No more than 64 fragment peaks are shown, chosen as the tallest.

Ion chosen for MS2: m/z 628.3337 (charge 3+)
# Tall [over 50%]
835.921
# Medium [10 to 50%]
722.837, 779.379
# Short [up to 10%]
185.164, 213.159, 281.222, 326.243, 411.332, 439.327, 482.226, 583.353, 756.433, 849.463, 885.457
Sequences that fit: {"IVLLPLSTEEEEAFHR": "90%"}
PTMs: none | Monoisotopic mass: 1881.9836 Da | Matched intensity: 95% | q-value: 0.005 | Neutral mass: 1881.979 Da
Annotated peaks: y14^2 = 835.921; y12^2 = 722.837; y13^2 = 779.379; b3 = 326.243; b4 = 439.327; b2 = 213.159; a2 = 185.164; a4 = 411.332; y15^2 = 885.457

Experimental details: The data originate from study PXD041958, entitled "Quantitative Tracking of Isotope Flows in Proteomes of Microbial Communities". Sample details: organism: acid mine drainage microbial community; material: biofilm; time: time point 0; setting: laboratory bioreactor, 40 °C, aerobic. Proteins were cut into peptides with trypsin. Acquired on LTQ Orbitrap Velos with CID.